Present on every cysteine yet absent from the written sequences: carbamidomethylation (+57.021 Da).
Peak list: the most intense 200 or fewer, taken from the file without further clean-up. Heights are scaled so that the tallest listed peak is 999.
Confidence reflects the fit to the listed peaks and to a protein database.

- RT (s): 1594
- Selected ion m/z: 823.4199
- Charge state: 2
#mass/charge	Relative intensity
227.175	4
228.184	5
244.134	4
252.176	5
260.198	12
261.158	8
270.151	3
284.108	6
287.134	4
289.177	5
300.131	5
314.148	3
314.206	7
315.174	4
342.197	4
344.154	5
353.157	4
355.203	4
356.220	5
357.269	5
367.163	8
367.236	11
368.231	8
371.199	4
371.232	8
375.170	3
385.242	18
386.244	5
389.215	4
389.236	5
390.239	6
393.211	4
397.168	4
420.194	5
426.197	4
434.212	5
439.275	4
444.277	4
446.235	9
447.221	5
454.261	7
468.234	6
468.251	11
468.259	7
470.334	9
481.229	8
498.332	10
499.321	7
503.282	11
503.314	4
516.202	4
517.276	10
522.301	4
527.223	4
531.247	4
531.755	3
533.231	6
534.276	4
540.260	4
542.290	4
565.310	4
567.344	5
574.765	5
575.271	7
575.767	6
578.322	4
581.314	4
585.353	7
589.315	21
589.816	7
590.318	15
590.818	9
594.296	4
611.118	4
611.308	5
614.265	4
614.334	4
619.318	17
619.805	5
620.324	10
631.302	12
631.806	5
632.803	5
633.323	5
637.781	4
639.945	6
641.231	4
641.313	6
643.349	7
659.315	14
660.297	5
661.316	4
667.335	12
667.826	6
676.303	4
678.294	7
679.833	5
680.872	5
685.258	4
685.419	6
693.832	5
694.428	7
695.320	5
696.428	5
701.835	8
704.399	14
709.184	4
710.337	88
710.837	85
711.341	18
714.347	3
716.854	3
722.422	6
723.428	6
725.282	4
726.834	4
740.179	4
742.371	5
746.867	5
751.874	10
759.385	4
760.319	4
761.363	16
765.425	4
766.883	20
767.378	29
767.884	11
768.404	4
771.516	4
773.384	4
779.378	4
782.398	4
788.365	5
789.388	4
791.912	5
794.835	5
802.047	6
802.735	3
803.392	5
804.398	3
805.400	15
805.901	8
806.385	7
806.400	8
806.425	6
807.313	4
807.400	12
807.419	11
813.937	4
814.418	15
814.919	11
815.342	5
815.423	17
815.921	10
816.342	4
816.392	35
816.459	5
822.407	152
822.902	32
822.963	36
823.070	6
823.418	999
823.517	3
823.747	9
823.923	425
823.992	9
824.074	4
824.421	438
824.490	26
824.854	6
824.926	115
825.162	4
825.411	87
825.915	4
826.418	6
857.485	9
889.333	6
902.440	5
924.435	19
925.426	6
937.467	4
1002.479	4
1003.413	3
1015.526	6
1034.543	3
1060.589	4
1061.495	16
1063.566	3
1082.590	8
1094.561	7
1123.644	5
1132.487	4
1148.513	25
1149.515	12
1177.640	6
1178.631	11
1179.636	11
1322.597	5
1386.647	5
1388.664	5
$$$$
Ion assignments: y2 = 260.198 | y3 = 389.236 | y4 = 503.282 | y6 = 761.363 | y7 = 924.435 | y8 = 1061.495 | y8 2+ = 531.247 | y9 = 1148.513 | y9 2+ = 574.765 | y10 2+ = 631.302 | y12 2+ = 710.337 | y13 2+ = 766.883 | b2 = 227.175 | b3 = 314.206 | b4 = 385.242 | b5 = 498.332 | b6 = 585.353 | b7 = 722.422 | b12 = 1386.647 | b12 2+ = 693.832 | y3-H2O = 371.232 | y12-NH3 2+ = 701.835 | b4-H2O = 367.236 | b6-H2O = 567.344 | b7-H2O = 704.399 | a5 = 470.334 | a7 = 694.428 | p-H2O 2+ = 814.418 | p 2+ = 823.418 | b4 isotope = 386.244 | y10 2+ isotope = 631.806 | y12 2+ isotope = 710.837 | y12 2+ 2nd isotope = 711.341 | y13 2+ isotope = 767.378 | y13 2+ 2nd isotope = 767.884 | p-H2O 2+ isotope = 814.919 | p-H2O 2+ 2nd isotope = 815.423 | p-H2O 2+ 3rd isotope = 815.921 | p 2+ isotope = 823.923 | p 2+ 2nd isotope = 824.421 | p 2+ 3rd isotope = 824.926 | y9 isotope = 1149.515
Proposed peptide: IISAISHYEENELK, firm, 99%
Chemical formula: C73H116N18O25
Error: -6.5 ppm
Explained intensity: 67%
Bonds covered: 11 of 13
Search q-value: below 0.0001
Observed mass: 1644.825 Da

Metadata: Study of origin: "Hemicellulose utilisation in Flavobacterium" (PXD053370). Derived from Flavobacterium sp. F52. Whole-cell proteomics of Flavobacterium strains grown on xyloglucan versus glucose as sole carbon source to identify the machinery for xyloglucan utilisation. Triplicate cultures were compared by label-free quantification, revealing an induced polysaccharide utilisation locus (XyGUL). Recorded for this sample: strain: DSM2064 (UW101); material: whole cells; medium: minimal A medium with xyloglucan. Proteolysis was carried out with trypsin. MS used: Orbitrap Fusion.